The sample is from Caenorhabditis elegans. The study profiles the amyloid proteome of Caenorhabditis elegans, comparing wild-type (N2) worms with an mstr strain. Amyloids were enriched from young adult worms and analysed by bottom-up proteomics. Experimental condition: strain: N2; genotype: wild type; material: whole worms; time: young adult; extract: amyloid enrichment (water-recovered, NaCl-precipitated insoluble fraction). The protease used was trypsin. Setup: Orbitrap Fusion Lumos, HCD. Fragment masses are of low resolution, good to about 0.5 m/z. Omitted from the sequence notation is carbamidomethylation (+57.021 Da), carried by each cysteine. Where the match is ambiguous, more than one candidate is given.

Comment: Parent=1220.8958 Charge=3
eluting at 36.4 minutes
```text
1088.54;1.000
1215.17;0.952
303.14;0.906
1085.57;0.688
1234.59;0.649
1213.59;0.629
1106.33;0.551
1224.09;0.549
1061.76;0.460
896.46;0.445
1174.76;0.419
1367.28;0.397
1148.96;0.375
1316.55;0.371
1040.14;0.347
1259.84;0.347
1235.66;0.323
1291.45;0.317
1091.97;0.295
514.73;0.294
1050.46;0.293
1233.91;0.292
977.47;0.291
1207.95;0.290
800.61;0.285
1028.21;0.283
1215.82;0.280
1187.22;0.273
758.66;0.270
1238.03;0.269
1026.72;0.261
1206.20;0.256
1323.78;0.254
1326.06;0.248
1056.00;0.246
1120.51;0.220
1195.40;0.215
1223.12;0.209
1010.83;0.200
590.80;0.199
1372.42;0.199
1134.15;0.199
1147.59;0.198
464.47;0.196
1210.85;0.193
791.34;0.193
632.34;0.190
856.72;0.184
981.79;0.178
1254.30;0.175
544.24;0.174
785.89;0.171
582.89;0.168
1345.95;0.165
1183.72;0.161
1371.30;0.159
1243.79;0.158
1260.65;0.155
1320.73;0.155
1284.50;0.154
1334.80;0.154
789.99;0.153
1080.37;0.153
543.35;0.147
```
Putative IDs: {"[Gln->pyro-Glu]-QTSGWKEGASQAGMTGFGAFRNNTVAFMQAQDQR": "90%"}
PTMs: cyclisation to pyroglutamate on the N-terminus; Theoretical neutral mass: 3659.6634 Da; Mass error: +0.6 ppm; Explained intensity: 27%; Source protein: Calponin-like protein OV9M (clik-1, Q23050); Protein positions: 287-320; Species: Caenorhabditis elegans; Measured neutral mass: 3659.666 Da
Peak labels: 303.14 y2; 543.35 b5; 789.99 b23^3+; 856.72 b25^3+; 977.47 y17^2+; 1040.14 y29^3+; 1215.17 parent-H2O^3+; 1224.09 y22^2+; 1234.59 b24^2+; 1259.84 y23^2+; 1284.50 b25^2+; 1323.78 y24^2+; 1367.28 y25^2+